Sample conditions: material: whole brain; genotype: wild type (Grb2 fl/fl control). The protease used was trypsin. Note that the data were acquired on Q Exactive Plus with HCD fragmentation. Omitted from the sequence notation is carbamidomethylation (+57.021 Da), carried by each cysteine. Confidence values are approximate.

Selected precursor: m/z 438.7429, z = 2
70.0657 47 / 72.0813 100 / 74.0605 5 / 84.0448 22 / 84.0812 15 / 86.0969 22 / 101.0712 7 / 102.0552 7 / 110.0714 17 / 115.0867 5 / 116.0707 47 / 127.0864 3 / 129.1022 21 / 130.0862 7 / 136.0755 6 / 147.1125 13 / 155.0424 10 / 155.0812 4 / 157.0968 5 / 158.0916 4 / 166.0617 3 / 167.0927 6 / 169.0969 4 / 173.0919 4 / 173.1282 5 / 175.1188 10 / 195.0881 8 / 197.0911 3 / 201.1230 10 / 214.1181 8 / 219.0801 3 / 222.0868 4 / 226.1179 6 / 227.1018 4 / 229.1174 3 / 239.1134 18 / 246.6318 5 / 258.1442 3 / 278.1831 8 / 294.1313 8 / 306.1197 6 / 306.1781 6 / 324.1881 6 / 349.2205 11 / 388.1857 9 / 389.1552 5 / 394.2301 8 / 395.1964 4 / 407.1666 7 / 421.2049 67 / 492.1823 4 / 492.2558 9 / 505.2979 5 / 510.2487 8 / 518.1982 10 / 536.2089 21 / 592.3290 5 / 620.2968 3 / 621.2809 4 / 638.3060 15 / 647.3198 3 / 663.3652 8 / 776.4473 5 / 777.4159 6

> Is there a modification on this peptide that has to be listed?
None.

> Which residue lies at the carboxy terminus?
Lysine, K.

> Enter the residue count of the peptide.
Number of residues: 9.

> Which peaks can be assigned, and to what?
72.0813	imm. V
86.0969	imm. L/I
129.1022	y1-H2O
84.0812	imm. K-NH3
147.1125	y1
663.3652	y7
214.1181	b2
130.0862	y1-NH3
777.4159	y8
505.2979	y5
592.3290	y6
197.0911	b2-NH3

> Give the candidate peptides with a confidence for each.
VNASASSLK
How sure: 99%